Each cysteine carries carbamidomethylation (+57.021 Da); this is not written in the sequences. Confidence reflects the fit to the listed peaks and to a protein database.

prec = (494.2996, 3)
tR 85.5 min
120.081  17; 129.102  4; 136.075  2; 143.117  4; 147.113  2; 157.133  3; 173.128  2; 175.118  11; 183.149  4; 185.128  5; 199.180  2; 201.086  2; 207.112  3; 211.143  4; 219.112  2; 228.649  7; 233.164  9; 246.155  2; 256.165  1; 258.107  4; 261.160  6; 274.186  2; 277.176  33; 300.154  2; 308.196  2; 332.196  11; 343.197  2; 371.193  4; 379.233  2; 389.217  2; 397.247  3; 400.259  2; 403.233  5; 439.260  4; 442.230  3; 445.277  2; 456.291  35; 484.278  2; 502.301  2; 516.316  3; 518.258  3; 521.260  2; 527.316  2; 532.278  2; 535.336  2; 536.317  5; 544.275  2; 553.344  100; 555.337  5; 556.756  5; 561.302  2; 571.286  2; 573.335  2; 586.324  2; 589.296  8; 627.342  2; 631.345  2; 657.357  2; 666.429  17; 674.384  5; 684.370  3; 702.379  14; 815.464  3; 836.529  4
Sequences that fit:
1. IFALAEGILPPIAR, probability 0.99
Modifications: none
Chemical formula: C71H117N17O17
Intensity explained: 80%
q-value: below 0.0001
Source protein: Uncharacterized protein (A0A7M7Q3P4)
Residues: 851-864
Organism: Nasonia vitripennis
Order not fixed by the main ion series: I1-F2, P11-I12
Peak identities:
120.081	immonium F
157.133	int AL-CO
175.118	y1
183.149	int LP-CO
185.128	int AL
201.086	int AE
211.143	int LP
219.112	int FA
228.649	y4^2+
233.164	a2
246.155	y2
256.165	int ALA
258.107	int AEG
261.160	b2
277.176	y5^2+
300.154	int EGI
308.196	int LPP
332.196	b3
371.193	int LAEG
379.233	int PPIA
403.233	int FALA
439.260	y4-NH3
445.277	b4
456.291	y4
516.316	b5
536.317	y5-NH3
553.344	y5
627.342	b6-H2O
666.429	y6
674.384	a7
684.370	b7-H2O
702.379	b7
815.464	b8
836.529	y8

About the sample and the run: The sample originates from Nasonia vitripennis. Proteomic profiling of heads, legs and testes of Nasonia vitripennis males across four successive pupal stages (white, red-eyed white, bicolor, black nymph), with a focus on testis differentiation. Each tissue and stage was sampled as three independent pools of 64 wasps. Proteins were cut into peptides with trypsin. Spectrometer: Q Exactive HF.